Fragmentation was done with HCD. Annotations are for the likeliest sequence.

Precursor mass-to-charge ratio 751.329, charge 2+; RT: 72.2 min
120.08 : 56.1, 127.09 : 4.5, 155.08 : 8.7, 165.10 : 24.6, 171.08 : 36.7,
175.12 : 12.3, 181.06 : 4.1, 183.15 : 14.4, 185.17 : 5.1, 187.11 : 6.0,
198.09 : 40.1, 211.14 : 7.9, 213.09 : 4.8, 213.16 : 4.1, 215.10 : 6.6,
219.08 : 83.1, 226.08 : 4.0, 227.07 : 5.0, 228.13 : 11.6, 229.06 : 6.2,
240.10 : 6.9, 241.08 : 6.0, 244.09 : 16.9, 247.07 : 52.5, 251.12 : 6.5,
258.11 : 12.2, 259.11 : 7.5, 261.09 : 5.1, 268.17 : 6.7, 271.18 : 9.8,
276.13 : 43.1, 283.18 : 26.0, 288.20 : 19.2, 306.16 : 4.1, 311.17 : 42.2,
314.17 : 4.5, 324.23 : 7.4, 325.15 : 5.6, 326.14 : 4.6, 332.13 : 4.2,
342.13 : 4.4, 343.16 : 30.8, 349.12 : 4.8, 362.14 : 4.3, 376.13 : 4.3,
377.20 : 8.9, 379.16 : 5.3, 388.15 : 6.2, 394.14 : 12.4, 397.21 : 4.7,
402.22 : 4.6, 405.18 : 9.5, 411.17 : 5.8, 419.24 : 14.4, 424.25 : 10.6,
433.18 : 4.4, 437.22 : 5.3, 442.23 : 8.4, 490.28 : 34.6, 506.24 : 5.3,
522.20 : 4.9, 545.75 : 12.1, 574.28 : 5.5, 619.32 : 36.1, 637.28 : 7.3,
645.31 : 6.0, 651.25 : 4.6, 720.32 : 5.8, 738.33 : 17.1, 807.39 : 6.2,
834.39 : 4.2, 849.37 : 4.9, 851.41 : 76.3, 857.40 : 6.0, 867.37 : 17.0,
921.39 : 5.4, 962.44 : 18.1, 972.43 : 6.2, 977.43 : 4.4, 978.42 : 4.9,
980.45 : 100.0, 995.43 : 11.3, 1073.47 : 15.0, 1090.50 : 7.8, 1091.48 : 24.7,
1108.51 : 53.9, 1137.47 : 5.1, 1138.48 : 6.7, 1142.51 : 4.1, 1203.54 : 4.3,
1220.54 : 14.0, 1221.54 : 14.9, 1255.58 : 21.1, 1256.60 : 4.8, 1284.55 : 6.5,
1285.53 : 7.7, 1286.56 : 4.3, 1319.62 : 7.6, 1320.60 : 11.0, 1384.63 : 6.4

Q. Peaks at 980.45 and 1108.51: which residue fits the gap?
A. Delta = 128.06; match: glutamine (Q) (residue mass 128.06).

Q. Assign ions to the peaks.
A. Imm-F (120.08), a2 (219.08), b2-H2O (229.06), internal-QE-H2O (240.10), b2 (247.07), internal-QE (258.11), internal-ME (261.09), y2-NH3 (271.18), internal-FQ (276.13), y2 (288.20), internal-MEA (332.13), internal-ETM (362.14), b3-H2O (376.13), b3 (394.14), y3-NH3 (402.22), internal-FQE (405.18), y3 (419.24), internal-TMEA (433.18), y4 (490.28), b4 (522.20), y9-H2O²⁺ (545.75), y5 (619.32), b5 (651.25), y7-NH3 (834.39), y7 (851.41), y8-H2O (962.44), y8 (980.45), y9-H2O (1090.50), y9-NH3 (1091.48), y9 (1108.51), y10 (1255.58)

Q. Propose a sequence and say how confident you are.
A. DMFQETMEAMRI (near certain)

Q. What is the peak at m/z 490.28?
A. The ion y4 gives the peak at m/z 490.28; it corresponds to the last 4 residues (AMRI), charge 1+.

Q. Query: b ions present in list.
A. b2, b3, b4 and b5.